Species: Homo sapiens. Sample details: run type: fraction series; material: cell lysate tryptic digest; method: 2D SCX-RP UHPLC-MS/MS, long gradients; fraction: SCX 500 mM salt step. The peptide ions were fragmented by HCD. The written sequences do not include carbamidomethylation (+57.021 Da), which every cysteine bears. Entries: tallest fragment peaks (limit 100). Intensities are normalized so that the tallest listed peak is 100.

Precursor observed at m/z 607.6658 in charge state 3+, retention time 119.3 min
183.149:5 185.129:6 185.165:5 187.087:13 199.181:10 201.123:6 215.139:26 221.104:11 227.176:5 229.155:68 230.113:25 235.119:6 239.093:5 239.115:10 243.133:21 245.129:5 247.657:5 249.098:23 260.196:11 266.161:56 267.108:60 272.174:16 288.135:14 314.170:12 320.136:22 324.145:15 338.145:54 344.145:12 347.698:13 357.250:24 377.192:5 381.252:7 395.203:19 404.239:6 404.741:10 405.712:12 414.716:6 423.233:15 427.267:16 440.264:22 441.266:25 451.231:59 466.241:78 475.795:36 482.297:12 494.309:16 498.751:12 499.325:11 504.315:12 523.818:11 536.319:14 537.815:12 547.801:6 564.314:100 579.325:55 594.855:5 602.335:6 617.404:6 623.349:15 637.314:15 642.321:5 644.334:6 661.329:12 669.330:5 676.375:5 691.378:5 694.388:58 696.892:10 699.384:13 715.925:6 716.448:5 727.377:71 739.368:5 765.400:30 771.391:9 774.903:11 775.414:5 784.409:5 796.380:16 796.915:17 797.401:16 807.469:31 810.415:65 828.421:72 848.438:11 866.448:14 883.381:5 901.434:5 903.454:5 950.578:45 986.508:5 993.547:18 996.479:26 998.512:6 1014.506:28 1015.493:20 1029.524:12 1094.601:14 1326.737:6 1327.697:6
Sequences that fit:
- HEALLYTWLAEHKPL - secure
Formula: C87H129N21O22 | Precursor mass error: +7.4 ppm | Explained intensity: 60% | Bonds covered: 12 of 14 | Protein match: Cytoplasmic dynein 1 heavy chain 1 (DYNC1H1, Q14204) | Protein's organism: Homo sapiens
Assigned peaks: 185.129 (internal AL), 199.181 (internal LL-CO), 227.176 (internal LL), 229.155 (y2), 239.115 (a2), 247.657 (y4(2+)), 249.098 (b2-H2O), 266.161 (internal HK), 267.108 (b2), 288.135 (internal TW), 314.170 (internal EAL), 320.136 (b3-H2O), 338.145 (b3), 347.698 (y6(2+)), 357.250 (y3), 377.192 (internal EHK-H2O), 395.203 (internal EHK), 404.239 (y7(2+)), 405.712 (b7-H2O(2+)), 414.716 (b7(2+)), 423.233 (a4), 451.231 (b4), 466.241 (internal AEHK), 494.309 (y4), 498.751 (b8-H2O(2+)), 536.319 (a5), 547.801 (y9(2+)), 564.314 (b5), 623.349 (y5), 676.375 (y6-H2O), 694.388 (y6), 699.384 (a6), 727.377 (b6), 796.915 (b13(2+)), 807.469 (y7), 810.415 (b7-H2O), 828.421 (b7), 986.508 (a8), 993.547 (y8), 1014.506 (b8), 1094.601 (y9)